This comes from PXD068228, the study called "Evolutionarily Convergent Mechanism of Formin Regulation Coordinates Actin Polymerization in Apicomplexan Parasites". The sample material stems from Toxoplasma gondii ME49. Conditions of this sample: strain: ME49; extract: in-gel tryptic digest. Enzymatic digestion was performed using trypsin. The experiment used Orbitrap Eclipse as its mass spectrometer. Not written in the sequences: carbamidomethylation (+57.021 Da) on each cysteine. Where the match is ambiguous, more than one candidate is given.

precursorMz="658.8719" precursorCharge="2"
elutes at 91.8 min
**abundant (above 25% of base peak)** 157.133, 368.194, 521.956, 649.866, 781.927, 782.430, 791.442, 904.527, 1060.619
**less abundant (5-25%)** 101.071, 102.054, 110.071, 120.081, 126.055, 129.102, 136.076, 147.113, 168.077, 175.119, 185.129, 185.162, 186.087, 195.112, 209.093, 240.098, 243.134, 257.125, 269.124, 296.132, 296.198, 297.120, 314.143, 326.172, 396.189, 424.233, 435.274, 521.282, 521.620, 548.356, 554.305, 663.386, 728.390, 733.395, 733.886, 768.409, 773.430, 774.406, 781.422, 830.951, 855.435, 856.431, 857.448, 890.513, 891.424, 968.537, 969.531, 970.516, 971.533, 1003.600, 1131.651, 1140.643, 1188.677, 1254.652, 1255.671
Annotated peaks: 175.119 is y1 +R | 435.274 is y3 +FL | 548.356 is y4 +L | 663.386 is y5 +D | 791.442 is y6 +Q | 904.527 is y7 +L | 1003.600 is y8 +V | 1060.619 is y9 +G | 1131.651 is y10 +A | 1188.677 is y11 +G | 186.087 is b2 +QG | 257.125 is b3 +A | 314.143 is b4 +G | 773.430 is y6-H2O | 774.406 is y6-NH3 | 168.077 is b2-H2O | 240.098 is b3-NH3 | 296.132 is b4-H2O | 297.120 is b4-NH3 | 396.189 is b5-NH3 | 101.071 is a1 | 649.866 is parent-H2O++ | 120.081 is Imm-F
Best candidate: QGAGVLQDLFLR, 99%
Modified residues: none
Calculated mass: 1315.7248 Da
Matched intensity: 48%
From protein: Cap-specific mRNA (nucleoside-2'-O-)-methyltransferase 2 (TGME49_278500, S8GAI8)
Protein positions: 884-895
Taxon: Toxoplasma gondii
Order not fixed by the main ion series: F10-L11